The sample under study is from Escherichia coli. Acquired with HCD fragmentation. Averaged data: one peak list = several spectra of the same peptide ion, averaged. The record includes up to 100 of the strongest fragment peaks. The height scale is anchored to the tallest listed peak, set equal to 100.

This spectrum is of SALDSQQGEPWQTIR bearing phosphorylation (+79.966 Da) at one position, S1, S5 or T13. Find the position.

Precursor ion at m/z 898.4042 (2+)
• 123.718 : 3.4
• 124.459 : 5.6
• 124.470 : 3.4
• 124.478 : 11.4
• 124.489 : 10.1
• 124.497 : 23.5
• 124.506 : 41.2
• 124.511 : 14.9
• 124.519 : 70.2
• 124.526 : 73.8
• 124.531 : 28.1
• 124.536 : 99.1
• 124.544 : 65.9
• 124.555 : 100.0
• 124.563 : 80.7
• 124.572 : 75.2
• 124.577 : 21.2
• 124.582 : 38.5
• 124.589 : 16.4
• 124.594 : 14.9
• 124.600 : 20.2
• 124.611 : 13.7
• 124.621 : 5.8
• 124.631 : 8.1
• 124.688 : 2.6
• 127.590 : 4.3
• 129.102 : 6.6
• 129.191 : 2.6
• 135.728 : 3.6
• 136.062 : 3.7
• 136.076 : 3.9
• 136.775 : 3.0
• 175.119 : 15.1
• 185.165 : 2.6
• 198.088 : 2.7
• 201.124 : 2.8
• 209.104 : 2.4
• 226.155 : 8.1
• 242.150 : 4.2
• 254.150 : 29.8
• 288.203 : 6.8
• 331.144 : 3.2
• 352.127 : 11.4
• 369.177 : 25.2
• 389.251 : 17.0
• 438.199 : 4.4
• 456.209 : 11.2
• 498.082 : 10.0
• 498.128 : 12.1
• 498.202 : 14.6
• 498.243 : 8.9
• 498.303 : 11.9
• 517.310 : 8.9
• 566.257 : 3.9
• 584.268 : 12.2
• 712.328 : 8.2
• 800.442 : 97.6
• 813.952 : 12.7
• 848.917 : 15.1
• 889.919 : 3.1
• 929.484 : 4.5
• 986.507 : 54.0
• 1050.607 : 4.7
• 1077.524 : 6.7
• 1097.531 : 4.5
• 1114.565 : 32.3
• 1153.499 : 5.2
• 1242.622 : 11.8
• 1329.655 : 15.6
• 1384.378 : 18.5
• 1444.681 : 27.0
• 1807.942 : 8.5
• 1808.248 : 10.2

S1 accounts for b3 at 352.127, y11 at 1329.655 and y12 at 1444.681, which S5 cannot do. Looking at y6 at 800.442, y8 at 986.507 and y9 at 1114.565, the match is with S1, not with T13. The modification is located at S1, i.e. S(+79.97)ALDSQQGEPWQTIR.

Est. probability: 99%
Ion assignments:
175.12  y1
288.20  y2
389.25  y3
517.31  y4
800.44  y6
929.48  y7
986.51  y8
1114.57  y9
1242.62  y10
1329.66  y11
1444.68  y12
352.13  b3
1097.53  y9-NH3
254.15  b3-H3PO4
369.18  b4-H3PO4
456.21  b5-H3PO4
584.27  b6-H3PO4
712.33  b7-H3PO4